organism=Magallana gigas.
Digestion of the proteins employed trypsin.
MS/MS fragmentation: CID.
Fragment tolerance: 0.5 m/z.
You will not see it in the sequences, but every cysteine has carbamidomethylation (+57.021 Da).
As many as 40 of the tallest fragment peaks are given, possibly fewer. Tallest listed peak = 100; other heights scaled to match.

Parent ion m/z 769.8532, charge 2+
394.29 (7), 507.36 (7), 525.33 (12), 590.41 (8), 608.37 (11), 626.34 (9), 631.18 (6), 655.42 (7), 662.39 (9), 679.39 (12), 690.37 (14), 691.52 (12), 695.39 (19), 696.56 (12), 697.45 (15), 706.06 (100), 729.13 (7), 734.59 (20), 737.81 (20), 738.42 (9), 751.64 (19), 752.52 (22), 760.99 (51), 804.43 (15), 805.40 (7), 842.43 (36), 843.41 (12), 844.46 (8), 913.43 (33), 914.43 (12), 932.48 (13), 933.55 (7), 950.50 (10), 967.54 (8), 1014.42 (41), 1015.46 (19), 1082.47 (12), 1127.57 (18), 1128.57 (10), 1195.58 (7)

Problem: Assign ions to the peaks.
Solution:
695.39 y6
842.43 y7
913.43 y8
1014.42 y9
1127.57 y10
706.06 y13²⁺
734.59 y14²⁺
525.33 b6
626.34 b7
697.45 b8
394.29 b5-H2O
507.36 b6-H2O
608.37 b7-H2O
679.39 b8-H2O
760.99 precursor-H2O²⁺
843.41 y7 M+1
914.43 y8 M+1
1015.46 y9 M+1
1128.57 y10 M+1

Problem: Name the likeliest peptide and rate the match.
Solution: AGPGELTAFCM[+15.9949]GPSK
Est. probability: 99%

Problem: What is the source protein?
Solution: Filamin-B (A0A8W8IRX2), residues 671 to 685 (other genes whose proteins hold it: 4).

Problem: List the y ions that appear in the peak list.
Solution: y6, y7, y8, y9, y10, y13 and y14.

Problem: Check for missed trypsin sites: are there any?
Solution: None were missed.

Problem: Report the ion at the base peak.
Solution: The peak at m/z 706.06 is the ion y13²⁺, which here means the last 13 residues (PGELTAFCMGPSK), charge 2+.